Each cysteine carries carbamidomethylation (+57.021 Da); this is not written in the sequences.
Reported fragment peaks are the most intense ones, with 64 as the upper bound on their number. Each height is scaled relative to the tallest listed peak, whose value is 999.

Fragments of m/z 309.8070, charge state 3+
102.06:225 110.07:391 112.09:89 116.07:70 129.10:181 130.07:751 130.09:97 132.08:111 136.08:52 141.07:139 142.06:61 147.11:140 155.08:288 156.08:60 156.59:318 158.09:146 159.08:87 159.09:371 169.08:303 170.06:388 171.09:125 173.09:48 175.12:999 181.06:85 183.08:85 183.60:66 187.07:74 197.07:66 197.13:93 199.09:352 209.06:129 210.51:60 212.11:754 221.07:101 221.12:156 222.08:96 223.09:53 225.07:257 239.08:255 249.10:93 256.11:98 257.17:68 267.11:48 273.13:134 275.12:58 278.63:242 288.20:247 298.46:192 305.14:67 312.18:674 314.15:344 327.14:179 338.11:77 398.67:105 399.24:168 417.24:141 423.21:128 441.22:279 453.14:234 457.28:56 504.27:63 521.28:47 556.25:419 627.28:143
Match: NWADEHR
Confidence in the match: very high, 99%
PTMs: none
Formula: C39H54N14O13
Mass error: -0.3 ppm
Bonds covered: 5 of 6
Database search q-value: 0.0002
Species: Clostridioides difficile
Residues the ladder does not order: N1-W2
Labelled peaks: 102.06 = Imm-E | 110.07 = Imm-H | 112.09 = Imm-R-NH3 | 156.59 = y(2)²⁺ | 158.09 = y(1)-NH3 | 159.08 = AD-CO internal | 159.09 = Imm-W | 175.12 = y(1) | 187.07 = AD internal | 212.11 = y(3)-H2O²⁺ | 221.12 = y(3)²⁺ | 249.10 = EH-H2O internal | 267.11 = EH internal | 273.13 = a(2) | 278.63 = y(4)²⁺ | 305.14 = y(5)-H2O²⁺ | 312.18 = y(2) | 314.15 = y(5)²⁺ | 398.67 = y(6)-NH3²⁺ | 423.21 = y(3)-H2O | 441.22 = y(3) | 556.25 = y(4) | 627.28 = y(5)

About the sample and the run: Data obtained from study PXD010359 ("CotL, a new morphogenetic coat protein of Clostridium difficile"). Species of origin: Clostridioides difficile 630. The protease here was trypsin. MS2 spectra: HCD, acquired on Q Exactive HF.